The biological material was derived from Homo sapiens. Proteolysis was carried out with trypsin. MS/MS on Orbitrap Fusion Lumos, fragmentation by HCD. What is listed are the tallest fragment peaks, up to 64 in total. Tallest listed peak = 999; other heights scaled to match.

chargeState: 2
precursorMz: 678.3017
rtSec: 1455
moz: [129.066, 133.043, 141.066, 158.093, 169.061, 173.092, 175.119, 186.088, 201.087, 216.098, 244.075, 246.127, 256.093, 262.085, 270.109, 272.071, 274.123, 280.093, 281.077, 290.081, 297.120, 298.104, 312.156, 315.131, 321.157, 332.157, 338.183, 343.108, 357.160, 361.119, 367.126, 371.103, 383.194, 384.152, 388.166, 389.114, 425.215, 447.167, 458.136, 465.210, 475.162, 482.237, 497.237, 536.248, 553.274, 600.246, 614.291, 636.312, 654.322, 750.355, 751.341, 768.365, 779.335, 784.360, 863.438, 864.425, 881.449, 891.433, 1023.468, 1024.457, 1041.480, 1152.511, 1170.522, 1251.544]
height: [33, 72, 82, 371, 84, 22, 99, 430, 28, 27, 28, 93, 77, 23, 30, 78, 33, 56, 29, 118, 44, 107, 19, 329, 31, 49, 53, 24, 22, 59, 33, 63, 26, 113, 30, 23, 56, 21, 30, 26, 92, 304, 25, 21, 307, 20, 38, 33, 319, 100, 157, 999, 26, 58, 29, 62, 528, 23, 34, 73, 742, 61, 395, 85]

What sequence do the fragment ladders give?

The neutral mass is 1354.589 Da for the 2+ precursor at m/z 678.3017.

y ladder, read from the C-terminal end, beginning with water plus a proton (19.018):
y1 175.119: +156.101 = R
y2 338.183: +163.064 = Y
y3 425.215: +87.032 = S
y4 482.237: +57.022 = G
y5 553.274: +71.037 = A
y6 654.322: +101.048 = T
y7 768.365: +114.043 = N
y8 881.449: +113.084 = L/I
y9 1041.480: +160.031 = C(+57.02)
y10 1170.522: +129.042 = E
From the end of the y ladder to the whole peptide (MH+): 185.07 = a gap (could be A + N, or G + Q, in either order)

b series, N-terminal end first, starting from the mass of a proton (1.007):
b2 186.088: +185.081 = a gap (could be A + N, or G + Q, in either order)
b3 315.131: +129.043 = E
b4 475.162: +160.031 = C(+57.02)

The steps fix [185.081]EC[Carbamidomethyl]LNTAGSYR, where a mass stands for residues that they leave open. I and L are not distinguished.

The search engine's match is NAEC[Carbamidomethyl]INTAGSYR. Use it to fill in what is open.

The gap of 185.081 is NA, calculated 185.080.
Whole peptide: calculated 1354.594 Da, measured 1354.589.

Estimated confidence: 99%
Marked peaks: 175.119 = y1; 338.183 = y2; 425.215 = y3; 482.237 = y4; 553.274 = y5; 654.322 = y6; 768.365 = y7; 881.449 = y8; 1041.480 = y9; 1170.522 = y10; 186.088 = b2; 315.131 = b3; 475.162 = b4; 321.157 = y2-NH3; 465.210 = y4-NH3; 536.248 = y5-NH3; 636.312 = y6-H2O; 750.355 = y7-H2O; 751.341 = y7-NH3; 863.438 = y8-H2O; 864.425 = y8-NH3; 1023.468 = y9-H2O; 1024.457 = y9-NH3; 1152.511 = y10-H2O; 169.061 = b2-NH3; 297.120 = b3-H2O; 298.104 = b3-NH3; 458.136 = b4-NH3; 158.093 = a2; 447.167 = a4; 129.066 = int AG; 173.092 = int TA; 201.087 = int AE; 216.098 = int NT; 246.127 = int C[Carbamidomethyl]I-CO; 262.085 = int EC[Carbamidomethyl]-CO; 272.071 = int EC[Carbamidomethyl]-H2O; 274.123 = int C[Carbamidomethyl]I; 290.081 = int EC[Carbamidomethyl]; 343.108 = int AEC[Carbamidomethyl]-H2O; 361.119 = int AEC[Carbamidomethyl]; 388.166 = int C[Carbamidomethyl]IN; 133.043 = imm C(cam)